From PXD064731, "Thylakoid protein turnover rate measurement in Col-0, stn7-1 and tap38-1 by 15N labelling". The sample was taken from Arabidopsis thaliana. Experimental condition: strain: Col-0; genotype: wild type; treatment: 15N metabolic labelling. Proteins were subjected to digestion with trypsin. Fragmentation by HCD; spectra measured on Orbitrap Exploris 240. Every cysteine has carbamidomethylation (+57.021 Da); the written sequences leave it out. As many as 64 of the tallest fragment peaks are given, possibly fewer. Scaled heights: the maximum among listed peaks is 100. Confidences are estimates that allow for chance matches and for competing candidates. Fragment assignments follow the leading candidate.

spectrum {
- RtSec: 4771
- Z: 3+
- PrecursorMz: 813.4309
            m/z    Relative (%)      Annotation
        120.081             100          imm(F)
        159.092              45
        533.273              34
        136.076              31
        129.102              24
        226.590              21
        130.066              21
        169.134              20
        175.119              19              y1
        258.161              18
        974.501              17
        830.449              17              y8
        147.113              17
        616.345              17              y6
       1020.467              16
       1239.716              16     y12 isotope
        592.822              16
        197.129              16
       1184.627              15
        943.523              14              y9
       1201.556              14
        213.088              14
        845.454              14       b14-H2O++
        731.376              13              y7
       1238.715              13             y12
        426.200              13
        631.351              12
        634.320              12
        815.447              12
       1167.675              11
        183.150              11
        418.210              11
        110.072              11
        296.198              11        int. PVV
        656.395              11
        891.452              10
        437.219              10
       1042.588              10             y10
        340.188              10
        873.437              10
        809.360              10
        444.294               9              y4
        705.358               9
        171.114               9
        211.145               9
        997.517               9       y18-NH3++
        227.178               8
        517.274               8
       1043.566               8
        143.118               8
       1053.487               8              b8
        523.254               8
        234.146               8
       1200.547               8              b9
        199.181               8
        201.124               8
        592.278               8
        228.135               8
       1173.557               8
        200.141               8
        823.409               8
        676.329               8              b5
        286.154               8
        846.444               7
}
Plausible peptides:
* (carb)-RMPTFFETFPVVLVDGDGIVR (likely, 75%)
* something unlisted (unlikely, 25%)
Observed mass: 2437.271 Da